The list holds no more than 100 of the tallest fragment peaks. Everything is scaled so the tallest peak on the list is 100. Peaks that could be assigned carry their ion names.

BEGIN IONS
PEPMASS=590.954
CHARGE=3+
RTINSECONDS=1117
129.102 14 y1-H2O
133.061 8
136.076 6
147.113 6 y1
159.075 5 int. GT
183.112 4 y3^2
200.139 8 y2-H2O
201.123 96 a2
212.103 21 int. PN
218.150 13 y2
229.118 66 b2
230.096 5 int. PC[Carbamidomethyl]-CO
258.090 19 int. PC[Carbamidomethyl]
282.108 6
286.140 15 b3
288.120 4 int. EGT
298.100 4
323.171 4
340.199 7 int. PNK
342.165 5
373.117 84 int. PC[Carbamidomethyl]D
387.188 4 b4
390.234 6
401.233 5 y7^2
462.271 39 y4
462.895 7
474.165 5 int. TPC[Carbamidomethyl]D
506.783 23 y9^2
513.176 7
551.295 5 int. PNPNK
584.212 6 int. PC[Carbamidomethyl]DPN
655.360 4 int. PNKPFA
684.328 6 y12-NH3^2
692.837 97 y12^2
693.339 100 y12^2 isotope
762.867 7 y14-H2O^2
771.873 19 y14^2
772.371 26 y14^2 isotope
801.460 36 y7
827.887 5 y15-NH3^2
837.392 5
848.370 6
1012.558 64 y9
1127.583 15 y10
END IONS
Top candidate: VEGTPC[Carbamidomethyl]DPNPNKPFAK
Confidence in the match: secure
Modified residues: carbamidomethylation on C6 | Chemical formula: C77H119N21O25S | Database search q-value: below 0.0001 | Organism: Nezara viridula | Residues whose order the peaks leave open: V1-E2, P5-C6, P8-N9, P10-K12

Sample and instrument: The biological source of the sample is Nezara viridula. Digest: trypsin. Mass spectrometer: Q Exactive Plus.